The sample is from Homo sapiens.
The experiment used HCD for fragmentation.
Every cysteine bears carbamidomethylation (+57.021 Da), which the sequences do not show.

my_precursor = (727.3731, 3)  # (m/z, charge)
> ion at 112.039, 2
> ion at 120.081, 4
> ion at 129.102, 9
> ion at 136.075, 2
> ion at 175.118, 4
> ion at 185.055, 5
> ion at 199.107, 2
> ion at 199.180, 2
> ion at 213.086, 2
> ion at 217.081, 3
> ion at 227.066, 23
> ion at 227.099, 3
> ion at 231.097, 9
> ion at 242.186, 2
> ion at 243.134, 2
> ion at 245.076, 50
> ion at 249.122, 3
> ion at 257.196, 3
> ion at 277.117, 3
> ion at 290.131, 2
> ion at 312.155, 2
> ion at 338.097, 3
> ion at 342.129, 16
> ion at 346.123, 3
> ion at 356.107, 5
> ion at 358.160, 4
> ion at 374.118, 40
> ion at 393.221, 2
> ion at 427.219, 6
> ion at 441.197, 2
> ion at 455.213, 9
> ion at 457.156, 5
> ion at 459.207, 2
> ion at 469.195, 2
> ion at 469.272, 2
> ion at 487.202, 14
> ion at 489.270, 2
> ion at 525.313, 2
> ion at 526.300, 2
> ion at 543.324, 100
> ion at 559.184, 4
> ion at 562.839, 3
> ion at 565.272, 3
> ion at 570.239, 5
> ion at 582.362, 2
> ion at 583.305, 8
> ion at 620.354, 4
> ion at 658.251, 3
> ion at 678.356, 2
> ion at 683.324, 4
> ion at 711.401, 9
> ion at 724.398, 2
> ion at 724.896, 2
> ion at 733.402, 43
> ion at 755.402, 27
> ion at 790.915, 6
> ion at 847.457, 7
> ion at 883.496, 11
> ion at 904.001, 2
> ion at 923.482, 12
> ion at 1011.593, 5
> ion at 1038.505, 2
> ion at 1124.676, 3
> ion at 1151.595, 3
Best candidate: [Acetyl]-SDELLDPEDLKKPDPASLR
Assignment confidence: firm, 99%
PTMs: acetylation on the N-terminus; Chemical formula: C94H154N24O35; Theoretical neutral mass: 2179.1008 Da; Error: -1.5 ppm; Share of listed intensity explained: 81%; Bond coverage: 12 of 18; Species: Homo sapiens; Neutral mass: 2179.097 Da; Order taken from the database: S1-D2, P7-E8, P13-D14, P15-L18
Ion assignments: [(175.118, "y1"), (213.086, "int(DP)"), (217.081, "a2"), (227.066, "b2-H2O"), (242.186, "int(LK)"), (243.134, "int(EL)"), (245.076, "b2"), (257.196, "int(KK)"), (342.129, "int(DPE)"), (346.123, "a3"), (356.107, "b3-H2O"), (358.160, "int(DEL)"), (374.118, "b3"), (455.213, "int(LDPE)"), (457.156, "int(DPED)"), (459.207, "a4"), (469.195, "b4-H2O"), (469.272, "int(KKPD)"), (487.202, "b4"), (525.313, "y5-H2O"), (526.300, "y5-NH3"), (543.324, "y5"), (562.839, "y10^2"), (583.305, "int(PEDLK)"), (620.354, "y11^2"), (711.401, "int(PEDLKK)"), (724.398, "y13-H2O^2"), (724.896, "y13-NH3^2"), (733.402, "y13^2"), (755.402, "y7"), (790.915, "y14^2"), (847.457, "y15^2"), (883.496, "y8"), (904.001, "y16^2"), (1011.593, "y9"), (1124.676, "y10")]